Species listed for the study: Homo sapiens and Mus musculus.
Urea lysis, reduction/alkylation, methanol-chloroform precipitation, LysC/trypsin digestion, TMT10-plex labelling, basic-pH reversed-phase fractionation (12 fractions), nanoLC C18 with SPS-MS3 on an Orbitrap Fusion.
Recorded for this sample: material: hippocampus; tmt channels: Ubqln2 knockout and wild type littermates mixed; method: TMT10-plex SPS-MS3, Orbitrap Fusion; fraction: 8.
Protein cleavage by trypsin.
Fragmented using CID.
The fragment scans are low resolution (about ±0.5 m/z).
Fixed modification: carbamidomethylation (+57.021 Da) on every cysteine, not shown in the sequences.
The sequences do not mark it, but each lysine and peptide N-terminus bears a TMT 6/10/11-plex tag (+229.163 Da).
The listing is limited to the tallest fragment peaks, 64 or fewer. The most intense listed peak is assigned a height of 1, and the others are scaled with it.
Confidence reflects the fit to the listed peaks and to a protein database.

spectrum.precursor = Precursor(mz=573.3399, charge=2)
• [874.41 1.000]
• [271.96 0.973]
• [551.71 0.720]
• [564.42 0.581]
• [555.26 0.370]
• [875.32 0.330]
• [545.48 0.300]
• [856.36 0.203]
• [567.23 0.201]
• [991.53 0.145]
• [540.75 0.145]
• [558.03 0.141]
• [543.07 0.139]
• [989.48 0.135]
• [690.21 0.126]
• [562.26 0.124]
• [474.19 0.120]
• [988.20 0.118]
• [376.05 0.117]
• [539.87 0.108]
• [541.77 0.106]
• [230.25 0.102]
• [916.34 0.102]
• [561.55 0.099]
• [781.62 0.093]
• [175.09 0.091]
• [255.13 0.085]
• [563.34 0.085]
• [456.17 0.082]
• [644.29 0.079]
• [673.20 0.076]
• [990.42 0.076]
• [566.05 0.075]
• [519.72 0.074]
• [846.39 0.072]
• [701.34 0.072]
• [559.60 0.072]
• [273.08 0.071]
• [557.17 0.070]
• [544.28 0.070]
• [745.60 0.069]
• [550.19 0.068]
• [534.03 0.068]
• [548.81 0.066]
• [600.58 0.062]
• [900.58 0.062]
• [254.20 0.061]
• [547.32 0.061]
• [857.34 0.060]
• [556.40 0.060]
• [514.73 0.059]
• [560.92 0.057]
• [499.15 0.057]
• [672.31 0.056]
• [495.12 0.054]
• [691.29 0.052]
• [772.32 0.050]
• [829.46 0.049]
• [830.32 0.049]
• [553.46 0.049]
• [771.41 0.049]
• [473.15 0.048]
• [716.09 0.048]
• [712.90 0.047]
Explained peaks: 874.41 (b6), 271.96 (y2), 564.42 (precursor-H2O²⁺), 875.32 (b6 M+1), 856.36 (b6-H2O), 543.07 (b3), 175.09 (y1), 255.13 (y2-NH3), 644.29 (b4), 846.39 (a6), 857.34 (b6-H2O M+1), 829.46 (y7), 716.09 (y6)
Candidate: SLLTTEPR [99%]
Modified residues: only the fixed ones | Theoretical neutral mass: 1144.6655 Da | Mass error: -0.2 ppm | Precursor neutral mass: 1144.665 Da | Residues whose order the peaks leave open: T5-E6